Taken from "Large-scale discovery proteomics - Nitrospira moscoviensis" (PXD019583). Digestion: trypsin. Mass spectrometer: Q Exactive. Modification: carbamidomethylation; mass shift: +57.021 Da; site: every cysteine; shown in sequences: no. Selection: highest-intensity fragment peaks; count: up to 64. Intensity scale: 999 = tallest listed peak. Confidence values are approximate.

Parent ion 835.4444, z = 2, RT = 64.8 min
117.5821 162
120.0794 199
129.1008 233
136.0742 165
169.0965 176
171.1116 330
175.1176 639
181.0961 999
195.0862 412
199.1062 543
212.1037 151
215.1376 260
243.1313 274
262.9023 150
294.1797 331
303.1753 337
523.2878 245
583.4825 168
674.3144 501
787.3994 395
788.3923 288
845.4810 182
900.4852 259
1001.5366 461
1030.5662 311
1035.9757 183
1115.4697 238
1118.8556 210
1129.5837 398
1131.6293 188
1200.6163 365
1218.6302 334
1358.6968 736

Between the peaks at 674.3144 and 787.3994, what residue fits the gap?
Gap of 113.0850 observed, consistent with residue mass 113.0841 for leucine or isoleucine (L/I).

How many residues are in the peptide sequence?
It has 17 residues.

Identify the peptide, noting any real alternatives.
PTIGTAQTLLGNAEAGR, high

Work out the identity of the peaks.
175.1176 y1 | 303.1753 y3 | 674.3144 y7 | 787.3994 y8 | 900.4852 y9 | 1001.5366 y10 | 1129.5837 y11 | 1200.6163 y12 | 1358.6968 y14 | 199.1062 b2 | 181.0961 b2-H2O | 294.1797 b3-H2O | 523.2878 b6-H2O | 171.1116 a2 | 215.1376 TI internal

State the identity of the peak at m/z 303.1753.
m/z 303.1753 = y3; the last 3 residues (AGR), charge 1+.

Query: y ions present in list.
y1, y3, y7, y8, y9, y10, y11, y12 and y14.